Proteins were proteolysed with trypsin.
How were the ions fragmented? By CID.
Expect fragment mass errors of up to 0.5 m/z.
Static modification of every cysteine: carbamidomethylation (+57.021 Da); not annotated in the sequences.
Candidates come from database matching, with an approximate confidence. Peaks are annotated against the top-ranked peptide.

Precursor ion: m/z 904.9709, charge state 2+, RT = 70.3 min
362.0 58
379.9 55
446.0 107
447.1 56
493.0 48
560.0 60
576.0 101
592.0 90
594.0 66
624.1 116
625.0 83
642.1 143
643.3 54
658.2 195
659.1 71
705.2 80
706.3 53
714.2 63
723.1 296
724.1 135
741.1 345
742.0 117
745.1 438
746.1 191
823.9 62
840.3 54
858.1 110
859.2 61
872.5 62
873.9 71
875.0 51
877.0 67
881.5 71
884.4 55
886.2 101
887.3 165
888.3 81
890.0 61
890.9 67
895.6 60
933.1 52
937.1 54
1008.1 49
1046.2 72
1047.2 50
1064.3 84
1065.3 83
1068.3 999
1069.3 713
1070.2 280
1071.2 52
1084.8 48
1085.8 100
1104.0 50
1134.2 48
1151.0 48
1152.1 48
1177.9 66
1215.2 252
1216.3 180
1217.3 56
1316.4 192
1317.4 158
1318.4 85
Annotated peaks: b3-H2O at 362.0, b3 at 379.9, y4 at 446.0, b4 at 493.0, b5-H2O at 576.0, b5 at 594.0, y6 at 658.2, y6 iso1 at 659.1, b6-H2O at 723.1, b6-H2O iso1 at 724.1, b6 at 741.1, b6 iso1 at 742.0, y7 at 745.1, y7 iso1 at 746.1, y8-H2O at 840.3, y8 at 858.1, y8 iso1 at 859.2, b9-H2O at 1046.2, b9-H2O iso1 at 1047.2, b9 at 1064.3, y10 at 1068.3, y10 iso1 at 1069.3, y12 at 1316.4, y12 iso1 at 1317.4
Potential peptides:
1. YSEITFPILSPDPTTK | 99%
Elemental formula: C84H129N17O27; Calculated mass: 1807.9244 Da; Mass error: +1.6 ppm; Bonds covered: 8 of 15; Order not shown by the fragments: Y1-E3, P7-I8, P11-D12, P13-K16